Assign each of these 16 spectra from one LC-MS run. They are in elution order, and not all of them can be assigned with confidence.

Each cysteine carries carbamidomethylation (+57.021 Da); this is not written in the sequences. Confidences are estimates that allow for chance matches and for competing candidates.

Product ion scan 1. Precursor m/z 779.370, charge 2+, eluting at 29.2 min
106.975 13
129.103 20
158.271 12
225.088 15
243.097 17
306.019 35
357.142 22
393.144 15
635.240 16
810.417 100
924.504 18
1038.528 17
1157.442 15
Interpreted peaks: y7 at 810.417 | y9 +DI at 1038.528 | b2 +(ac)-AE at 243.097 | b3 +N at 357.142 | y1-H2O at 129.103 | b2-H2O at 225.088
Leading candidate: (ac)-AENYDIPSADRHK
Reliability: 40%
Runners-up: n/a
Measured neutral mass: 1556.725 Da

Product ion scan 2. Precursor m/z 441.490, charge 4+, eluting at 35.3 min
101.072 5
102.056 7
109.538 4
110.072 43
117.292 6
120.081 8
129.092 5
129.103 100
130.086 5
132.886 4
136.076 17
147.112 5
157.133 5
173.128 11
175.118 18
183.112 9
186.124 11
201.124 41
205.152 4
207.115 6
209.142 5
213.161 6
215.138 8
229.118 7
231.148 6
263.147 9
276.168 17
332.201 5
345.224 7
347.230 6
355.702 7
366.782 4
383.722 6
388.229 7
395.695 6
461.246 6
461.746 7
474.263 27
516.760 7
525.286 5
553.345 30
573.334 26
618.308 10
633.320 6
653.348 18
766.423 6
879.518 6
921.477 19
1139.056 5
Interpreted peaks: y1 +R at 175.118 | y3 +LG at 345.224 | y4 +E at 474.263 | y5 +V at 573.334 | y6++ +H at 355.702 | y8++ +PN at 461.246 | y11++ +ANE at 618.308 | b2 +ID at 229.118 | y9-H2O++ at 516.760 | a2 at 201.124 | imm. E at 102.056 | imm. H at 110.072 | y8++ isotope at 461.746
Leading candidate: IDLGKANEPNHVELGR via the M+1 peak
Reliability: 99%
Runners-up: n/a
Molecular formula: C75H124N24O25
Species: Homo sapiens
Measured neutral mass: 1761.931 Da (M+1 peak)

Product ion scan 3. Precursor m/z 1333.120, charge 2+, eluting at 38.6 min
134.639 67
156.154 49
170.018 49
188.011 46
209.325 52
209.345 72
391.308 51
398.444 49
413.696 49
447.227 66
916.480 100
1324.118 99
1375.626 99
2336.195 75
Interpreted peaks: y4 at 447.227 | y8 at 916.480 | y13 at 1375.626 | precursor-NH3++ at 1324.118
Leading candidate: GGEESLETEKTQGTEGDLNLEQGSR via the M+1 peak
Reliability: 60%
Runners-up: n/a
Measured neutral mass: 2664.225 Da (M+1 peak)

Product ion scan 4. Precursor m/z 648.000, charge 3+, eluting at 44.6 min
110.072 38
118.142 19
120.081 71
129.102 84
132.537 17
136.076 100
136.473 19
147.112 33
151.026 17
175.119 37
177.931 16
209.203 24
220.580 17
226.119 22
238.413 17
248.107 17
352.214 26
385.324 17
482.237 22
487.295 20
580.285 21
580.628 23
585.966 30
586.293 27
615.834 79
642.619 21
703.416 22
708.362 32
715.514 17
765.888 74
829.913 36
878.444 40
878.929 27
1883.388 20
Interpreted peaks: y1 +R at 175.119 | y6 at 703.416 | y6++ at 352.214 | y11++ at 615.834 | y14++ +DAN at 765.888 | y15++ +Q at 829.913 | y16++ +P at 878.444 | y16+++ at 585.966
Leading candidate: VSPQDANPLMAN(deam)GTLTRR
Reliability: 90%
Runners-up: n/a
Molecular formula: C80H136N26O28S
Species: Homo sapiens
Measured neutral mass: 1940.978 Da

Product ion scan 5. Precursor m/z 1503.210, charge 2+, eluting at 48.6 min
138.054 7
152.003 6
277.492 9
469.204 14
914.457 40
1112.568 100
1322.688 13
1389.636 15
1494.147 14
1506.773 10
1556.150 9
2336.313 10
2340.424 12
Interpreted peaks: y8 at 914.457 | y10 +PT at 1112.568 | y12 +PI at 1322.688 | y14 +PS at 1506.773 | y28++ at 1389.636
Leading candidate: QVPGAAGDSSEAN(deam)GPCPSPIPTPEQGLSQR
Reliability: 50%
Runners-up: QVPGAAGDSSEANGPCPSPIPTPEQGLSQR via the M+1 peak (10%)
Measured neutral mass: 3004.405 Da

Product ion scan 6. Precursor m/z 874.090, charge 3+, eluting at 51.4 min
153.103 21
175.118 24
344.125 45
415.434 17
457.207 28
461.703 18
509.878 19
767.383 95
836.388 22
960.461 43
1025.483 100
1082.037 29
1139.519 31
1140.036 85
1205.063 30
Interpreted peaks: y1 +R at 175.118 | y13++ at 767.383 | y17++ at 1025.483 | y18++ +I at 1082.037 | y20++ +MD at 1205.063 | b4 at 457.207 | int. PMD at 344.125
Leading candidate: IPMDIMEQQPFLSDSKPSDRER via the M+1 peak
Reliability: 60%
Runners-up: n/a
Measured neutral mass: 2619.248 Da (M+1 peak)

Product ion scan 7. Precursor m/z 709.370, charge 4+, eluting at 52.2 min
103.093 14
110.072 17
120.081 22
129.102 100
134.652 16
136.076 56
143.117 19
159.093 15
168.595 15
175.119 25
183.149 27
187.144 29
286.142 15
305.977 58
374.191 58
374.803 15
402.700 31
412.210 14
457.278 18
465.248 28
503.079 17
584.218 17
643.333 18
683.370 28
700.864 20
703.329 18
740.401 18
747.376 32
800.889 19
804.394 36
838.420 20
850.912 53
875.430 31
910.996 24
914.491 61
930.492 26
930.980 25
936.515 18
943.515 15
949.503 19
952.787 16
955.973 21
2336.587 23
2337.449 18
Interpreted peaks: y6 at 747.376 | y6++ at 374.191 | y7 +G at 804.394 | y7++ at 402.700 | y8 +A at 875.430 | y17++ at 914.491 | b15++ at 838.420 | b17++ +LA at 930.492 | y1-H2O at 129.102 | y4-CH4SO at 457.278 | y6-CH4SO at 683.370 | y7-CH4SO at 740.401 | int. PST at 286.142 | imm. F at 120.081
Leading candidate: FKQMTEAIGPSTIRDLAVAGPEM(ox)QVK via the M+1 peak
Reliability: 50%
Runners-up: FKQMTEAIGPSTIRDLAVAGP(ox)EMQVK via the M+1 peak (5%)
Measured neutral mass: 2833.451 Da (M+1 peak)

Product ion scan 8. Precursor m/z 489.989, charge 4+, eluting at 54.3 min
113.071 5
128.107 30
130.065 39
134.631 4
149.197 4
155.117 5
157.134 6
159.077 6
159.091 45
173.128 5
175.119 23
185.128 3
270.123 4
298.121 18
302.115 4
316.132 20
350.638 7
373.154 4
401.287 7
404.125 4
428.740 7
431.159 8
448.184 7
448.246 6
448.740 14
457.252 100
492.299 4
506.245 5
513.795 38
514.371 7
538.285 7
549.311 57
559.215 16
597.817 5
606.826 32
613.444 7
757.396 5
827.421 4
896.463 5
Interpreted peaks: y1 +R at 175.119 | y7++ at 428.740 | y8++ +G at 457.252 | y9++ +L at 513.795 | y10++ +A at 549.311 | y11++ +D at 606.826 | b2 +(ac)-IC at 316.132 | b3 +D at 431.159 | b4 +Q at 559.215 | y4-NH3 at 538.285 | y8-NH3 at 896.463 | y8-H2O++ at 448.246 | y8-NH3++ at 448.740 | y11-H2O++ at 597.817 | b2-H2O at 298.121 | a1 at 128.107 | int. AL-CO at 157.134 | int. AL at 185.128 | int. WD at 302.115 | int. CDQ at 404.125 | imm. W at 159.091
Leading candidate: (ac)-ICDQWDALGSLTHSRR
Reliability: 90%
Runners-up: n/a
Molecular formula: C82H129N27O27S
Species: Homo sapiens
Measured neutral mass: 1955.927 Da

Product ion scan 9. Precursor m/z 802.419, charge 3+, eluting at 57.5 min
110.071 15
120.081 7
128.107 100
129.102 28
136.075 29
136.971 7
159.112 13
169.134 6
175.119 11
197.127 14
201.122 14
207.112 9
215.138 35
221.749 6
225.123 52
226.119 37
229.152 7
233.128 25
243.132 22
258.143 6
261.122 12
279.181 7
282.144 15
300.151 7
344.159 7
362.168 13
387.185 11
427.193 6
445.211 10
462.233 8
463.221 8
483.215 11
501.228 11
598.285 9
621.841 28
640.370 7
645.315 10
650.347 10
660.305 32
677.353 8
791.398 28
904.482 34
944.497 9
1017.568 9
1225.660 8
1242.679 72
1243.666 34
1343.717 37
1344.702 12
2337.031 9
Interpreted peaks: y3 +WEK at 462.233 | y5 +SK at 677.353 | y6 +N at 791.398 | y7 +I at 904.482 | y8 +I at 1017.568 | y10 +PQ at 1242.679 | y10++ at 621.841 | y11 +T at 1343.717 | b2 +(ac)-LS at 243.132 | b3 +G at 300.151 | b4 +S at 387.185 | b5 +N at 501.228 | b6 +P at 598.285 | y1-H2O at 129.102 | y2-H2O at 258.143 | y3-NH3 at 445.211 | y10-NH3 at 1225.660 | y16-NH3++ at 944.497 | b2-H2O at 225.123 | b3-H2O at 282.144 | b5-H2O at 483.215 | a1 at 128.107 | a2 at 215.138 | int. TV at 201.122 | int. PQ at 226.119 | int. PY-CO at 233.128 | int. PY at 261.122 | int. PYT-H2O at 344.159 | int. PYT at 362.168 | imm. Y at 136.075
Leading candidate: (ac)-LSGSNPYTTVTPQIINSKWEK
Reliability: 90%
Runners-up: n/a
Molecular formula: C108H169N27O35
Species: Homo sapiens
Measured neutral mass: 2404.235 Da

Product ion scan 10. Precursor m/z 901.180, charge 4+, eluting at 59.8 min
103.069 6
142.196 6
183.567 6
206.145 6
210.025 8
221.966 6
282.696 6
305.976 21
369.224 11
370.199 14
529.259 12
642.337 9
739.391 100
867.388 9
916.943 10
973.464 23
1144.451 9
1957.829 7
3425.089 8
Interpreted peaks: y3 +PPR at 369.224 | y4 +C at 529.259 | y5 +I at 642.337 | y6 +P at 739.391 | y6++ at 370.199 | b11 at 1144.451 | b16++ at 867.388 | b17++ +V at 916.943 | b18++ +L at 973.464
Leading candidate: AQNSHGEDYAAPLELHVLVMDENDNVPICPPR via the M+1 peak
Reliability: 75%
Runners-up: AQNSHGEDYAAPLELHVLVMDEN(deam)DNVPICPPR (5%); AQNSHGEDYAAPLELHVLVMDENDN(deam)VPICPPR (5%)
Species: Homo sapiens
Measured neutral mass: 3600.691 Da (M+1 peak)

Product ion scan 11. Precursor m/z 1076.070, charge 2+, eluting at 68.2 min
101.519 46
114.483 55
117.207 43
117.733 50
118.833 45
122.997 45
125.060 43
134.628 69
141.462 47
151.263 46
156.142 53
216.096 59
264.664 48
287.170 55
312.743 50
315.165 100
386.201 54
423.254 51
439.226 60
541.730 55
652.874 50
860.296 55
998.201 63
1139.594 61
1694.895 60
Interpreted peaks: no ion series assigned
Leading candidate: not identified
Measured neutral mass: 2150.125 Da

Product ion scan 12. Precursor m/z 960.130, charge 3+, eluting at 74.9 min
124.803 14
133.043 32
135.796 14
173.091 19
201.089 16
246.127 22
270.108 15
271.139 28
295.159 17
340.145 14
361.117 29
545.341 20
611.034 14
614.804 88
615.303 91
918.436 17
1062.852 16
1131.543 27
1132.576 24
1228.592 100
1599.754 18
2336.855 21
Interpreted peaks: y4 at 545.341 | y9 at 1131.543 | y10 +P at 1228.592 | y10++ at 614.804 | y13 +IEE at 1599.754 | b2 +AE at 201.089 | b3 +C at 361.117 | a2 at 173.091 | imm. C(cam) at 133.043 | y10++ isotope at 615.303
Leading candidate: AECLEDLVSFIIEEPPQDMDEKIR via the M+2 peak
Reliability: 90%
Runners-up: n/a
Molecular formula: C124H198N30O44S2
Species: Homo sapiens
Measured neutral mass: 2877.368 Da (M+2 peak)

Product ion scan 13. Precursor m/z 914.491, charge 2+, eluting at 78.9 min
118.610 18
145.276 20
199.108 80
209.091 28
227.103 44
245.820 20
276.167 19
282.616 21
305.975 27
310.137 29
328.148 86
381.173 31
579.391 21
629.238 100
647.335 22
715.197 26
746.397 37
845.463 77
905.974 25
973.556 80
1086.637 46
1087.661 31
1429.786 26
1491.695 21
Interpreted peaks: y2 +TR at 276.167 | y5 +EEL at 647.335 | y6 +V at 746.397 | y7 +V at 845.463 | y8 +K at 973.556 | y9 +I at 1086.637 | y12 +DDL at 1429.786 | b2 +(+26)-EA at 227.103 | b3 +T at 328.148 | b6 +ADD at 629.238 | b2-H2O at 209.091 | b3-H2O at 310.137 | b4-H2O at 381.173 | a2 at 199.108 | precursor-NH3++ at 905.974
Leading candidate: (+26)-EATADDLIKVVEELTR
Reliability: 90%
Runners-up: n/a
Species: Homo sapiens
Measured neutral mass: 1826.967 Da

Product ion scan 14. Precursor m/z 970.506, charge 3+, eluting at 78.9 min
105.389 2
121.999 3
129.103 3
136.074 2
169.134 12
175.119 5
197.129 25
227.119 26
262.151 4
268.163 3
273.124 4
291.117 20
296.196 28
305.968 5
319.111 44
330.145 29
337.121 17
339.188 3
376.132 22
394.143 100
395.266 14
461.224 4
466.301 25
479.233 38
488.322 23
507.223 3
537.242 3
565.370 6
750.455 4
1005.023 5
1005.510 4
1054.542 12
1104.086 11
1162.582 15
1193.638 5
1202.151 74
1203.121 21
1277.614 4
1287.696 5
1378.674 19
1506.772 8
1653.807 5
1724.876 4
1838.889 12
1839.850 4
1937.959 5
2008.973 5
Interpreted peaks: y1 +R at 175.119 | y2 +S at 262.151 | y4 +LI at 488.322 | y10 at 1162.582 | y11 +D at 1277.614 | y12 +T at 1378.674 | y13 +K at 1506.772 | y14 +F at 1653.807 | y15 +A at 1724.876 | y16 +N at 1838.889 | y17 +V at 1937.959 | y18++ +A at 1005.023 | y19++ +V at 1054.542 | y20++ +V at 1104.086 | y22++ +PV at 1202.151 | b2 +(ac)-M(ox)F at 337.121 | b3 +G at 394.143 | b4 +I at 507.223 | y22-NH3++ at 1193.638 | b2-CH4SO at 273.124 | b2-H2O at 319.111 | b3-CH4SO at 330.145 | b3-H2O at 376.132 | a4 at 479.233 | int. PV-CO at 169.134 | int. PV at 197.129 | int. GIP at 268.163 | int. PVV at 296.196 | int. PVVV at 395.266 | int. PVVVA at 466.301 | int. PVVVAV at 565.370
Leading candidate: (ac)-M(ox)FGIPVVVAVNAFKTDTESELDLISR
Reliability: 85%
Runners-up: n/a
Molecular formula: C130H209N31O42S
Species: Homo sapiens
Measured neutral mass: 2908.496 Da

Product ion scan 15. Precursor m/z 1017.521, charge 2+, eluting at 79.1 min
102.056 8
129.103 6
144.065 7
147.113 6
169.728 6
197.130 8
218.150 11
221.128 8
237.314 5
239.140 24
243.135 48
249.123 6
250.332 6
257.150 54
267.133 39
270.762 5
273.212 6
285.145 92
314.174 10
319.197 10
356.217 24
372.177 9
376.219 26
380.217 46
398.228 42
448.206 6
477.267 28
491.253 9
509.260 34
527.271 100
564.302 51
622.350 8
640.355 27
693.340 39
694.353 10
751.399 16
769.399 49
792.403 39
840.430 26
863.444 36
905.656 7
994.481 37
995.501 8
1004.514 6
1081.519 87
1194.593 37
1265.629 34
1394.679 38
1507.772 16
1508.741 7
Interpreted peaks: y1 +K at 147.113 | y2 +A at 218.150 | y3 +T at 319.197 | y4 +G at 376.219 | y5 +T at 477.267 | y6 +S at 564.302 | y7 +E at 693.340 | y8 +V at 792.403 | y9 +A at 863.444 | y10 +M at 994.481 | y11 +S at 1081.519 | y12 +L at 1194.593 | y13 +A at 1265.629 | y14 +E at 1394.679 | y15 +L at 1507.772 | b2 +(ac)-EL at 285.145 | b3 +L at 398.228 | b4 +E at 527.271 | b5 +L at 640.355 | b6 +E at 769.399 | b7 +A at 840.430 | y1-H2O at 129.103 | b2-H2O at 267.133 | b3-H2O at 380.217 | b4-H2O at 509.260 | b5-H2O at 622.350 | b6-H2O at 751.399 | a1 at 144.065 | a2 at 257.150 | int. LE at 243.135 | int. LLE at 356.217 | int. ELE at 372.177 | imm. E at 102.056
Leading candidate: (ac)-ELLELEALSMAVESTGTAK
Reliability: 75%
Runners-up: n/a
Measured neutral mass: 2033.027 Da

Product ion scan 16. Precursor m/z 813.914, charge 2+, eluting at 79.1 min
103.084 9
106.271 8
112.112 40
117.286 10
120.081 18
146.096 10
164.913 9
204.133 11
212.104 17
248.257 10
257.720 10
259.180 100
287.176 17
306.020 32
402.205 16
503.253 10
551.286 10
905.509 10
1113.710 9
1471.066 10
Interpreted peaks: y2 +GK at 204.133 | y5 +AFE at 551.286 | b2 +(+26)-FL at 287.176 | b3 +D at 402.205 | b4 +T at 503.253 | a1 at 146.096 | a2 at 259.180 | imm. F at 120.081
Leading candidate: (+26)-FLDTAFNLQAFEGK
Reliability: 40%
Runners-up: n/a
Measured neutral mass: 1625.813 Da

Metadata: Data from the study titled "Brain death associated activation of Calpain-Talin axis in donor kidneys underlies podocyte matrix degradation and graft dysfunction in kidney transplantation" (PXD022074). Taxonomy: Homo sapiens. Experimental condition: run type: fraction series; material: kidney cortex biopsy, pooled; fraction: gel slice 07. Digestion enzyme: trypsin. Data acquired on Q Exactive HF.